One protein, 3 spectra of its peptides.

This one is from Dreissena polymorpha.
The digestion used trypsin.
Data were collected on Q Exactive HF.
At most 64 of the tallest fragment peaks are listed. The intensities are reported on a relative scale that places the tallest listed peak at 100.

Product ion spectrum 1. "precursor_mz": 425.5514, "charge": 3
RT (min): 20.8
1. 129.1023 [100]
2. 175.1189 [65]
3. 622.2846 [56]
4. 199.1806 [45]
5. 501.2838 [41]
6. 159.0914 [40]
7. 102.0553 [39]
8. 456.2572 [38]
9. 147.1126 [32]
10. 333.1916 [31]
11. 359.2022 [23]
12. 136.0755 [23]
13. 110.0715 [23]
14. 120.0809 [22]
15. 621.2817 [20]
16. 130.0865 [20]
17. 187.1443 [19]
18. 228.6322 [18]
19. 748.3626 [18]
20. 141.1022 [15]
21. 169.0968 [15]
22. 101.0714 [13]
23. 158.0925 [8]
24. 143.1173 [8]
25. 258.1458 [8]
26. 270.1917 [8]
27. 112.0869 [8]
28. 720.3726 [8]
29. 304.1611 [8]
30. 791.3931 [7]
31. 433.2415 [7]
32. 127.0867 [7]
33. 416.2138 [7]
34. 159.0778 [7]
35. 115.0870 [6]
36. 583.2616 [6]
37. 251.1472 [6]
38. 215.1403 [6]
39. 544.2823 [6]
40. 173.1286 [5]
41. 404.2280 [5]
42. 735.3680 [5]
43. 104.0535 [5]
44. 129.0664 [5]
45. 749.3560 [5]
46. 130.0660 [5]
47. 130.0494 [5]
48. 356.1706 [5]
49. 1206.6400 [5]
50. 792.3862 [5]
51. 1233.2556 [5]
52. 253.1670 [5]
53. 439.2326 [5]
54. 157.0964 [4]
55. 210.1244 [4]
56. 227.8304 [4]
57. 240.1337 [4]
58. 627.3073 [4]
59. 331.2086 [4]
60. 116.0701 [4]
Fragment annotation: 147.1126 = y1 +K, 333.1916 = y2 +W, 404.2280 = y3 +A, 501.2838 = y4 +P, 251.1472 = y4 2+, 258.1458 = b2 +KE, 416.2138 = b4 +SA, 544.2823 = b5 +Q, 129.1023 = y1-H2O, 130.0865 = y1-NH3, 240.1337 = b2-H2O, 627.3073 = b6-H2O, 101.0714 = immonium Q, 102.0553 = immonium E, 159.0914 = immonium W
Best candidate: KESAQTEPAWK
Estimated probability: 99%

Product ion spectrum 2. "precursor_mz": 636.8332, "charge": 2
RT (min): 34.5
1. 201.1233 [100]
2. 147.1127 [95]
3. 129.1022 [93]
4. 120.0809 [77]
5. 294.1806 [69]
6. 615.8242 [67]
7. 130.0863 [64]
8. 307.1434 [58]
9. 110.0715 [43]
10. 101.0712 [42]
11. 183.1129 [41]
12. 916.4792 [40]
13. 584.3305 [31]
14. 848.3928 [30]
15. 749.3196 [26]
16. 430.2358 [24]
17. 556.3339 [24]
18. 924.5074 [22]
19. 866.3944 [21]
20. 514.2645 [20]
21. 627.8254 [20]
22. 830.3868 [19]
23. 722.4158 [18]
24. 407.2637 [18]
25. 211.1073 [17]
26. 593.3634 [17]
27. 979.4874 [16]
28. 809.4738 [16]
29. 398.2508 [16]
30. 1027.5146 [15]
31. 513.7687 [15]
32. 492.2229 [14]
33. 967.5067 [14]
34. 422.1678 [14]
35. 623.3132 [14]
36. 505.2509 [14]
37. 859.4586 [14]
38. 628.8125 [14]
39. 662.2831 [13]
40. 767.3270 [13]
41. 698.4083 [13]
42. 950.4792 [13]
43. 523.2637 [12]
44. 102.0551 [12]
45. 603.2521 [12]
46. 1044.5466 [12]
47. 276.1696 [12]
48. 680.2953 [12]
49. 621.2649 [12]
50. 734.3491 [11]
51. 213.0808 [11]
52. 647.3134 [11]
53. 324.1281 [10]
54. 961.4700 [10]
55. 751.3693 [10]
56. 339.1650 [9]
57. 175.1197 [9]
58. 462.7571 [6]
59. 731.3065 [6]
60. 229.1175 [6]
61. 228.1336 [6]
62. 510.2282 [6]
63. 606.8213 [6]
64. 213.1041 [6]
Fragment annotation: 147.1127 = y1 +K, 294.1806 = y2 +F, 407.2637 = y3 +L, 593.3634 = y5 +SV, 722.4158 = y6 +E, 859.4586 = y7 +H, 430.2358 = y7 2+, 916.4792 = y8 +G, 1044.5466 = y9 +Q, 229.1175 = b2 +EV, 680.2953 = b6, 767.3270 = b7 +S, 866.3944 = b8 +V, 979.4874 = b9 +L, 129.1022 = y1-H2O, 130.0863 = y1-NH3, 276.1696 = y2-H2O, 1027.5146 = y9-NH3, 513.7687 = y9-H2O 2+, 514.2645 = y9-NH3 2+, 211.1073 = b2-H2O, 339.1650 = b3-H2O, 662.2831 = b6-H2O, 749.3196 = b7-H2O, 848.3928 = b8-H2O, 961.4700 = b9-H2O, 102.0551 = a1, 201.1233 = a2, 627.8254 = precursor-H2O 2+, 228.1336 = int VQ, 324.1281 = int GHE, 101.0712 = immonium Q, 110.0715 = immonium H, 120.0809 = immonium F
Best candidate: EVQGHESVLFK
Estimated probability: 99%

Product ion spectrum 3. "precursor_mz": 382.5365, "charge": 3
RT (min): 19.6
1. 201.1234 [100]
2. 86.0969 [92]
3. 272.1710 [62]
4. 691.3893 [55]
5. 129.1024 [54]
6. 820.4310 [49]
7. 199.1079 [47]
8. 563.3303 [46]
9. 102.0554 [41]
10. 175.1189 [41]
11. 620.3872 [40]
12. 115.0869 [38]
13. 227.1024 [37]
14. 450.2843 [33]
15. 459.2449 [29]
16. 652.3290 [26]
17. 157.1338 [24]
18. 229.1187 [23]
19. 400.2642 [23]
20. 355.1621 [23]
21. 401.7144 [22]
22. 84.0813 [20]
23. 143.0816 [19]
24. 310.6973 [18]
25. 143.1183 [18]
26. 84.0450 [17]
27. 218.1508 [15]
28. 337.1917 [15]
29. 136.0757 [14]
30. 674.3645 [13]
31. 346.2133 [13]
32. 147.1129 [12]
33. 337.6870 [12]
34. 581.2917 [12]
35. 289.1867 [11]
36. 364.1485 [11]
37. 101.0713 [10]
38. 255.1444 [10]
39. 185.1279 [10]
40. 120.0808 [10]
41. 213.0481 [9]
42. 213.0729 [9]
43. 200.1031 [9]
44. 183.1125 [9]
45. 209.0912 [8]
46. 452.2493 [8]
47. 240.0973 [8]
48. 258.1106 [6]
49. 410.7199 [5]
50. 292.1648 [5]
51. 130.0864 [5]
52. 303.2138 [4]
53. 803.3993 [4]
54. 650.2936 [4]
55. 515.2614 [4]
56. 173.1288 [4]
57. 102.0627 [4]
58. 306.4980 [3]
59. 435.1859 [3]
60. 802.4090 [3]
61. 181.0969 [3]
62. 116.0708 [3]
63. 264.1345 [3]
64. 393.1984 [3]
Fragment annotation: 175.1189 = y1 +R, 272.1710 = y2 +P, 400.2642 = y3 +K, 563.3303 = y4 +Y, 691.3893 = y5 +Q, 820.4310 = y6 +E, 410.7199 = y6 2+, 459.2449 = y7 2+ +P, 306.4980 = y7 3+, 229.1187 = b2 +VE, 255.1444 = y2-NH3, 674.3645 = y5-NH3, 337.6870 = y5-NH3 2+, 803.3993 = y6-NH3, 401.7144 = y6-H2O 2+, 201.1234 = a2, 355.1621 = int PEQ, 84.0450 = immonium E-H2O, 84.0813 = immonium K-NH3, 101.0713 = immonium Q, 102.0554 = immonium E, 136.0757 = immonium Y
Best candidate: VEPEQYKPR
Estimated probability: 99%

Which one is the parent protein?
Actin-modulator (DPMN_004108, A0A9D4RVD9).

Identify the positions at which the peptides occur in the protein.
KESAQTEPAWK (81-91), EVQGHESVLFK (180-190), VEPEQYKPR (210-218).

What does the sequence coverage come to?
Sequence coverage is 7% (31 of 419 residues).